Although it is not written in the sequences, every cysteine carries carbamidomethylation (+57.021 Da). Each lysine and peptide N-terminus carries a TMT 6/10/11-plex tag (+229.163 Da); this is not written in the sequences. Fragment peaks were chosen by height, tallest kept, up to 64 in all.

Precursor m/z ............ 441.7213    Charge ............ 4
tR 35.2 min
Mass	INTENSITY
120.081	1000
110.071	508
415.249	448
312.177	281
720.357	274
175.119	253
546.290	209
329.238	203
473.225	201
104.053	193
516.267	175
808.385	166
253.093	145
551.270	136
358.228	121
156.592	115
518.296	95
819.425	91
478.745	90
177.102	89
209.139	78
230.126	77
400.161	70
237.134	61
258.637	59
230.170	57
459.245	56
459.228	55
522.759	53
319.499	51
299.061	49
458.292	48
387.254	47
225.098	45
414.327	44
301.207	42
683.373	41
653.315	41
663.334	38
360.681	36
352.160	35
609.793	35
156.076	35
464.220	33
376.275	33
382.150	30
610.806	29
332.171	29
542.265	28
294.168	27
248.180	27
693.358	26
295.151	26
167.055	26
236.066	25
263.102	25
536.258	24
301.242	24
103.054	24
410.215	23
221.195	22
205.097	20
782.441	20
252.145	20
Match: AGGMFDHVGFGFHR
Assignment confidence: confident, 99%
Lower-ranked matches: none
Mods: only the fixed ones | Formula: C78[13C]4H115N22[15N]O19S | Mass error: -0.2 ppm | Intensity explained: 88% | Cleavages seen: 13 of 13 | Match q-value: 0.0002 | Stretches of unproven order: none
Peak identities:
| m/z | ion |
|---|---|
| 104.05 | imm M |
| 110.07 | imm H |
| 120.08 | imm F |
| 156.59 | y2^2 |
| 175.12 | y1 |
| 177.10 | int(GF-CO) |
| 205.10 | int(GF) |
| 209.14 | int(HV-CO) |
| 225.10 | int(DH-CO) |
| 230.13 | y3^2 |
| 230.17 | whole tag |
| 237.13 | int(HV) |
| 253.09 | int(DH) |
| 258.64 | y4^2 |
| 263.10 | int(FD) |
| 294.17 | y2-H2O |
| 295.15 | y2-NH3 |
| 301.21 | b1 |
| 312.18 | y2 |
| 319.50 | y8^3 |
| 332.17 | y5^2 |
| 352.16 | int(DHV) |
| 358.23 | b2 |
| 360.68 | y6^2 |
| 387.25 | a3 |
| 400.16 | int(FDH) |
| 410.22 | y7^2 |
| 415.25 | b3 |
| 459.25 | y3 |
| 464.22 | b7-H2O^2 |
| 473.23 | b7^2 |
| 478.75 | y8^2 |
| 516.27 | y4 |
| 518.30 | a4 |
| 522.76 | b8^2 |
| 536.26 | y9^2 |
| 542.27 | b9-H2O^2 |
| 546.29 | b4 |
| 551.27 | b9^2 |
| 609.79 | y10^2 |
| 653.32 | b11^2 |
| 663.33 | y5 |
| 693.36 | b5 |
| 720.36 | y6 |
| 808.39 | b6 |
| 819.43 | y7 |

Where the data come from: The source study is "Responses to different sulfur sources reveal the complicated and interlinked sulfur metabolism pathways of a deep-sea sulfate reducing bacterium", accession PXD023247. Organism of origin: Oceanidesulfovibrio marinus. The protease here was trypsin. Spectra from Q Exactive Plus, fragmentation method HCD.